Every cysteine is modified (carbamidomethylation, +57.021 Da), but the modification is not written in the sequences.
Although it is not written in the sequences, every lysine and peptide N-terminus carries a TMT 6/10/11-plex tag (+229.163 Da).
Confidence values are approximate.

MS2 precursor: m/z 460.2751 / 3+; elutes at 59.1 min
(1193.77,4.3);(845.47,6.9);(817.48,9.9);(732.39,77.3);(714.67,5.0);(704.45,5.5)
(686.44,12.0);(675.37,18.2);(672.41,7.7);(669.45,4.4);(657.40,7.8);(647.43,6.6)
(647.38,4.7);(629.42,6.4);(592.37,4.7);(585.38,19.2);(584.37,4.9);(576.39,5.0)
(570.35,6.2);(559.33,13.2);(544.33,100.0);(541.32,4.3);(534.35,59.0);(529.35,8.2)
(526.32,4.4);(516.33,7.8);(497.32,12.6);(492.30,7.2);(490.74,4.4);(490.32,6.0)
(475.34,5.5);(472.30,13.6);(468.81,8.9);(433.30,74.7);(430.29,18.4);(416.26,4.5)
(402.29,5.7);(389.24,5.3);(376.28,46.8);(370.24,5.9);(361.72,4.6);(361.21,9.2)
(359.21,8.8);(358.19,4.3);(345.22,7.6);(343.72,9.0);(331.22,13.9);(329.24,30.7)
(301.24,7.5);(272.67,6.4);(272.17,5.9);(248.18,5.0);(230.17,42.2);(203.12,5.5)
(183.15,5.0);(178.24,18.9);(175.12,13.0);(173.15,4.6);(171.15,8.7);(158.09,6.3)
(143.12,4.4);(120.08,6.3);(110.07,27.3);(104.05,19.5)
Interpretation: TVNMGLTGK [99%]
Modified residues: only the fixed ones; Precursor mass error: -1.5 ppm; Matched intensity: 60%; Protein: Acyl-CoA dehydrogenase family member 9 (ACAD9, A0ABI7WV24); Location: 478-486; Residues whose order the peaks leave open: none
Fragment ions:
(1193.77,4.3) = ?;(845.47,6.9) = b6;(817.48,9.9) = y6-H2O;(732.39,77.3) = b5;(714.67,5.0) = ?;(704.45,5.5) = y5
(686.44,12.0) = y5-H2O;(675.37,18.2) = b4;(672.41,7.7) = ?;(669.45,4.4) = ?;(657.40,7.8) = ?;(647.43,6.6) = y4
(647.38,4.7) = a4;(629.42,6.4) = y4-H2O;(592.37,4.7) = ?;(585.38,19.2) = ?;(584.37,4.9) = ?;(576.39,5.0) = ?
(570.35,6.2) = ?;(559.33,13.2) = ?;(544.33,100.0) = b3;(541.32,4.3) = ?;(534.35,59.0) = y3;(529.35,8.2) = ?
(526.32,4.4) = b3-H2O;(516.33,7.8) = a3;(497.32,12.6) = ?;(492.30,7.2) = ?;(490.74,4.4) = ?;(490.32,6.0) = ?
(475.34,5.5) = ?;(472.30,13.6) = ?;(468.81,8.9) = ?;(433.30,74.7) = y2;(430.29,18.4) = b2;(416.26,4.5) = ?
(402.29,5.7) = a2;(389.24,5.3) = ?;(376.28,46.8) = y1;(370.24,5.9) = ?;(361.72,4.6) = ?;(361.21,9.2) = ?
(359.21,8.8) = ?;(358.19,4.3) = ?;(345.22,7.6) = ?;(343.72,9.0) = y5-H2O++;(331.22,13.9) = b1;(329.24,30.7) = ?
(301.24,7.5) = ?;(272.67,6.4) = ?;(272.17,5.9) = ?;(248.18,5.0) = ?;(230.17,42.2) = intact tag;(203.12,5.5) = ?
(183.15,5.0) = ?;(178.24,18.9) = ?;(175.12,13.0) = ?;(173.15,4.6) = ?;(171.15,8.7) = ?;(158.09,6.3) = ?
(143.12,4.4) = ?;(120.08,6.3) = ?;(110.07,27.3) = ?;(104.05,19.5) = immonium M
Apparently also in the isolation window: ELLHQIIQR, 3+, precursor 460.28. Ions: y1 175.12, y3 416.26, b2 472.30, y4 529.35, b3 585.38, y5 657.40

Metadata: Taxonomy: Felis catus. Sample conditions: material: kidney medulla. Proteolysis: trypsin. The instrument in this experiment was Orbitrap Fusion Lumos.